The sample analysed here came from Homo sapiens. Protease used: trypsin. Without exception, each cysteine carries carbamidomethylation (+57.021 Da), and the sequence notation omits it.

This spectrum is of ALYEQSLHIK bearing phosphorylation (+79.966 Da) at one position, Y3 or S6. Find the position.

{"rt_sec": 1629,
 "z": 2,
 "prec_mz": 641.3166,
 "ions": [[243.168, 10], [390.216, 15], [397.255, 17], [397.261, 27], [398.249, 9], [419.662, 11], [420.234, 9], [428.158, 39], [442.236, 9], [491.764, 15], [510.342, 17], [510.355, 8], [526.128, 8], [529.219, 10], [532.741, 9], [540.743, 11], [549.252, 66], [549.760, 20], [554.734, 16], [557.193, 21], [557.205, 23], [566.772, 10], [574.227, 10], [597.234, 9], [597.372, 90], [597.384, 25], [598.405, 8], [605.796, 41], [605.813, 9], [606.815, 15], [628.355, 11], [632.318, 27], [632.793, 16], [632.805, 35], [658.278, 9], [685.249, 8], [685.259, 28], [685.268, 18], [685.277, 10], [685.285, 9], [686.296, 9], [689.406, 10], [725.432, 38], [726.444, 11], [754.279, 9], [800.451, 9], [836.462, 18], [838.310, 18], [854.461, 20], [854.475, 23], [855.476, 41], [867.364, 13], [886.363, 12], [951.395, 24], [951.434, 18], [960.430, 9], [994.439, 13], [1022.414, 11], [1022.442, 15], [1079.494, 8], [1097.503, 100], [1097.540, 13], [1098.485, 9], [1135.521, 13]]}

For b3 at 428.158, y5 at 597.372 and y6 at 725.432, Y3 gives a match and placement on S6 gives none. site: Y3 | peptide: ALY(+79.97)EQSLHIK.

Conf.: firm, 99%
Assigned peaks: 1097.50 y8; 597.37 y5; 549.25 y8²⁺; 605.80 y9²⁺; 428.16 b3; 725.43 y6; 632.81 parent-NH3²⁺; 685.26 b5; 632.32 parent-H2O²⁺; 557.21 b4; 854.48 y7; 836.46 y7-H2O; 397.26 y3; 510.34 y4; 1022.44 b8; 1135.52 b9; 867.36 b7-H2O; 994.44 a8; 540.74 y8-NH3²⁺; 243.17 y2-NH3; 754.28 b6-H2O; 1079.49 y8-H2O